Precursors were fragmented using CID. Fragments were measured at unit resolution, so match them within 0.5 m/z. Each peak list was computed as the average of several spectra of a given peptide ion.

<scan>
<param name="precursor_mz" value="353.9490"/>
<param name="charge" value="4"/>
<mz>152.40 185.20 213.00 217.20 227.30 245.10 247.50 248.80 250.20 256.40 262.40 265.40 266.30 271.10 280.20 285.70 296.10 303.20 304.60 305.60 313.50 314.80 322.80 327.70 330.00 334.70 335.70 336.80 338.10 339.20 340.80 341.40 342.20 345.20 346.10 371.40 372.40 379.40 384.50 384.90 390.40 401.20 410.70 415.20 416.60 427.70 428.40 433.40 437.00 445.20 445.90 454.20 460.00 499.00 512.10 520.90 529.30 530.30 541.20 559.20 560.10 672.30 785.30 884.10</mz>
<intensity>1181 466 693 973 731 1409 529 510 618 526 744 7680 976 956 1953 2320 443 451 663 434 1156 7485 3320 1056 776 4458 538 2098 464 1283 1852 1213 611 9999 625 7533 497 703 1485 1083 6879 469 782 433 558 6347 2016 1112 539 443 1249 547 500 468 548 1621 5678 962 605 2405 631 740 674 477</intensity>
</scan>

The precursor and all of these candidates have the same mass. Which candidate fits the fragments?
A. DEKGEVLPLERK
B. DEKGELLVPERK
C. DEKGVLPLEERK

The peptide is DEKGELLVPERK (B). Count of matched b and y ions: 11 for A, 19 for B and 10 for C.

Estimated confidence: 0.99
Peaks accounted for:
y2^2: 152.40
b2: 245.10
y4^2: 265.40
b5^2: 280.20
y7^3: 285.70
y2: 303.20
y5^2: 314.80
b6-H2O^2: 327.70
b6^2: 336.80
a3: 345.20
y6^2: 371.40
y10^3: 390.40
y3-NH3: 415.20
y7^2: 427.70
y11^3: 433.40
y9^2: 520.90
y4: 529.30
y4 13C: 530.30
b5-H2O: 541.20
b5: 559.20
b5 13C: 560.10
b6: 672.30
b7: 785.30